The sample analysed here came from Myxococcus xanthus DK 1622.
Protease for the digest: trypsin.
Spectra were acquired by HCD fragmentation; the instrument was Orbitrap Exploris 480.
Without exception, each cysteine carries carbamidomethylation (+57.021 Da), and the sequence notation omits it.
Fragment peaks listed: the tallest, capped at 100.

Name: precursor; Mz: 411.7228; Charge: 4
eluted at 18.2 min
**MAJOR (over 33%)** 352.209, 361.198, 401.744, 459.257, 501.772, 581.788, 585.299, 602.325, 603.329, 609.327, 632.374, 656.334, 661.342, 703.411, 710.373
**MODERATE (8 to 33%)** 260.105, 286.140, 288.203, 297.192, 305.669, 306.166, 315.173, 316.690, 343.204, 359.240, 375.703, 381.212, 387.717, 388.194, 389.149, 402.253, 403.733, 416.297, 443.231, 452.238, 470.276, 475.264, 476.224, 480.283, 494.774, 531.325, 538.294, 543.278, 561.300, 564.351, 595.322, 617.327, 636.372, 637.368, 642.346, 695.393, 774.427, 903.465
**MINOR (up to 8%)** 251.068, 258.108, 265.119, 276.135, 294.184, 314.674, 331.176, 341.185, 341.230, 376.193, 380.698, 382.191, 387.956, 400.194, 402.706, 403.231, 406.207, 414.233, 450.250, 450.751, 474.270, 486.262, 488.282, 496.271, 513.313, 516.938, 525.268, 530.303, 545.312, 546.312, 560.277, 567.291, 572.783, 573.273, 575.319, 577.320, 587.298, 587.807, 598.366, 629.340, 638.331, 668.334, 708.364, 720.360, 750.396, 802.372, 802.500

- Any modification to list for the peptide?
  No modifications to list.

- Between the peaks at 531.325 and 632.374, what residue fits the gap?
  Measured gap 101.049 versus residue mass 101.048: a match to threonine (T).

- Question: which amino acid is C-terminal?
  Arginine (R).

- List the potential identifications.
  ARLEDAADVATDKLR
Confidence in the match: confident, 99%
Competing matches: -

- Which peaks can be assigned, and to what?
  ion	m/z
y(2)	288.203
y(3)	416.297
y(4)	531.325
y(5)	632.374
y(5)++	316.690
y(6)	703.411
y(6)++	352.209
y(7)++	401.744
y(8)++	459.257
y(9)++	494.774
y(11)++	587.807
b(3)	341.230
b(4)	470.276
b(5)	585.299
b(6)	656.334
y(4)-H2O	513.313
y(6)-H2O++	343.204
y(8)-H2O++	450.250
y(9)-NH3++	486.262
b(5)-H2O	567.291
b(6)-H2O	638.331
DAA internal	258.108
ADV internal	286.140
Probably mixed in: ACVELGKDWR (3+, m/z 411.87): y(2) 361.198, y(3) 476.224, b(5) 573.273, y(5) 661.342, y(6) 774.427, y(7) 903.465